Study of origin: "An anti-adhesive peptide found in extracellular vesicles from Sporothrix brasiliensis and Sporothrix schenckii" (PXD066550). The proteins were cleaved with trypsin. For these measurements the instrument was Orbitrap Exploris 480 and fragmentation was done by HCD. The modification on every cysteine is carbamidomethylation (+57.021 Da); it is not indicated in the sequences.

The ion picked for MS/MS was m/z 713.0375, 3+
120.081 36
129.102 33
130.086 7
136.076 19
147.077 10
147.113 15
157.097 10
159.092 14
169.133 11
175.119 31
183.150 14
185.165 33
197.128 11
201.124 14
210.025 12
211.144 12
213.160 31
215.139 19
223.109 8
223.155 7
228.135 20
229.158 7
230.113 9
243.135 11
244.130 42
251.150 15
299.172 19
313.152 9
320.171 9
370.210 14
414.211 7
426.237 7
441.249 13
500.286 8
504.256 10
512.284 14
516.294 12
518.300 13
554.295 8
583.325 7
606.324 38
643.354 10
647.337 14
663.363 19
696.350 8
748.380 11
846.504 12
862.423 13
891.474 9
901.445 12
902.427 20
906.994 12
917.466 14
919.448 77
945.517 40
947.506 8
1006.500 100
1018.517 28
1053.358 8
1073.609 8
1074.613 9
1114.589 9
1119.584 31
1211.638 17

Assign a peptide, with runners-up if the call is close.
YRPVFLDDIVGNTETIER (99%)

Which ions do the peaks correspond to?
  120.081 imm(F)
  129.102 internal-VG-CO
  136.076 imm(Y)
  157.097 internal-VG
  169.133 internal-PV-CO
  175.119 y1
  185.165 internal-IV-CO
  197.128 internal-PV
  213.160 internal-IV
  215.139 internal-TI
  243.135 internal-IE
  320.171 b2
  500.286 y4-H2O
  516.294 b4
  647.337 y5
  663.363 b5
  748.380 y6
  862.423 y7
  891.474 b7
  901.445 y8-H2O
  902.427 y8-NH3
  917.466 b16 2+
  919.448 y8
  1006.500 b8
  1018.517 y9
  1119.584 b9

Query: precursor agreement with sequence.
A theoretical m/z of 713.0357 puts the error at +2.6 ppm.

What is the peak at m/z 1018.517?
You are looking at y9 at m/z 1018.517, which corresponds to the last 9 residues (VGNTETIER), charge 1+.

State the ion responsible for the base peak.
The peak at m/z 1006.500 comes from b8, that is, the first 8 residues (YRPVFLDD), charge 1+.